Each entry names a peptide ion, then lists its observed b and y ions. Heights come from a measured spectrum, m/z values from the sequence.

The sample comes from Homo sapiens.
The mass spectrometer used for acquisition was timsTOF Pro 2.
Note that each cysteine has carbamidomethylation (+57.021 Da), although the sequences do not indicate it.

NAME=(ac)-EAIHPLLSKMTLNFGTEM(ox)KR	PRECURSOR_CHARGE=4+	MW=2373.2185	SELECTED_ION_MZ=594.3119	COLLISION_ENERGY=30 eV
# ProductMz,Height [%],annotation
303.21,14,y2
369.18,46,y6(2+)
493.24,46,b4
579.29,24,y4
632.34,63,b11(2+)
736.37,100,y12(2+)
737.36,59,y6
898.47,49,b16(2+)

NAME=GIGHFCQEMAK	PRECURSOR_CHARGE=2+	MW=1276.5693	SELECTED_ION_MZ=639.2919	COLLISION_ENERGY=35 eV
# ProductMz,Height [%],annotation
365.19,50,b4
478.23,89,y4
606.29,20,y5
672.29,59,b6
766.32,100,y6
800.35,39,b7
913.39,88,y7
929.39,77,b8
1060.43,21,b9
1107.47,18,y9
1131.47,21,b10

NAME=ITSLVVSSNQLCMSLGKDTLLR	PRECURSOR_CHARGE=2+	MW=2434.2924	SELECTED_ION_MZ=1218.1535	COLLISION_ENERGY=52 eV
# ProductMz,Height [%],annotation
502.33,38,y4
514.32,50,b5
613.39,19,b6
802.48,22,y7
1133.63,45,y10
1142.64,45,b11
1406.75,100,y12

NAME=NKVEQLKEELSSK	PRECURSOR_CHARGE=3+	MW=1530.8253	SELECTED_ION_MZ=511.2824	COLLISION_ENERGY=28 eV
# ProductMz,Height [%],annotation
321.18,68,y3
434.26,39,y4
467.27,53,y8(2+)
471.26,41,b4
531.30,23,y9(2+)
563.30,30,y5
595.82,50,y10(2+)
599.31,20,b5
606.34,21,b10(2+)
645.35,18,y11(2+)
692.35,100,y6
693.37,48,b12(2+)
709.40,34,y12(2+)
820.44,59,y7
933.53,17,y8
1190.63,10,y10

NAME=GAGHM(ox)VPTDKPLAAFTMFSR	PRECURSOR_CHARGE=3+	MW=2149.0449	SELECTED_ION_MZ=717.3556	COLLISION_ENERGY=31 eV
# ProductMz,Height [%],annotation
323.15,77,b4
409.22,28,y3
470.18,11,b5
505.74,15,b10(2+)
522.27,79,y9(2+)
540.26,23,y4
554.27,57,b11(2+)
569.25,81,b6
570.80,100,y10(2+)
610.81,35,b12(2+)
634.84,57,y11(2+)
641.31,32,y5
646.33,27,b13(2+)
681.85,60,b14(2+)
767.35,37,b8
788.38,31,y6
791.41,22,y14(2+)
805.90,29,b16(2+)
840.94,72,y15(2+)
859.41,74,y7
882.38,13,b9
914.46,46,y16(2+)
930.45,24,y8
944.96,57,b18(2+)
1010.47,24,b10
1043.53,12,y9
1140.59,45,y10

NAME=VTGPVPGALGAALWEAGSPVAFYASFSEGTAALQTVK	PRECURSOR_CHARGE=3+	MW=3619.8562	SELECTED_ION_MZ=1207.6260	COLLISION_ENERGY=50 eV
# ProductMz,Height [%],annotation
347.23,26,y3
355.20,37,b4
454.27,48,b5
475.29,22,y4
588.37,43,y5
659.41,19,y6
679.38,21,b8
730.45,43,y7
792.46,19,b9
831.49,8,y8
888.51,16,y9
895.95,53,y17(2+)
920.52,23,b11
991.56,8,b12
994.01,32,y19(2+)
1104.59,33,y11
1104.64,37,b13
1251.66,8,y12
1290.72,20,b14
1338.69,100,y13
1409.73,19,y14
1419.76,27,b15
1572.79,8,y15
1634.85,23,b18